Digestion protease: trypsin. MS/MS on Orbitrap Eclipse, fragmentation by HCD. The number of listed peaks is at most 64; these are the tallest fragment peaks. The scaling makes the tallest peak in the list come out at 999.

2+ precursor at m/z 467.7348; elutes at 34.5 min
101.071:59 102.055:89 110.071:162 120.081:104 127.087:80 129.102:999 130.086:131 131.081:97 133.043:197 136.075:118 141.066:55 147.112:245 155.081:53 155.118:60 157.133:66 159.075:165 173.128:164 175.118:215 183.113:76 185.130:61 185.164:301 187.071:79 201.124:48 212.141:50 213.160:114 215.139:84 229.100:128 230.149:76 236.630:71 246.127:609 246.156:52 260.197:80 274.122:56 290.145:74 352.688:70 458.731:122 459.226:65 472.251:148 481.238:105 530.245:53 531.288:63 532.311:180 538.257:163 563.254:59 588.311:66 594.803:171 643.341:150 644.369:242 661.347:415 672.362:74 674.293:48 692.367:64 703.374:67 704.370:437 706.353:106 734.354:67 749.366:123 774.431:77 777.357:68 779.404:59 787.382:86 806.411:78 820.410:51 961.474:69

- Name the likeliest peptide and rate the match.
  C[+57.0215]LETGNLK (near certain)

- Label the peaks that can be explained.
  102.06 Imm-E
129.10 y1-H2O
130.09 y1-NH3
133.04 a1
147.11 y1
246.13 a2
260.20 y2
274.12 b2
458.73 prec-H2O 2+
459.23 prec-NH3 2+
532.31 y5
643.34 y6-H2O
661.35 y6
774.43 y7

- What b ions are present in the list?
  b2.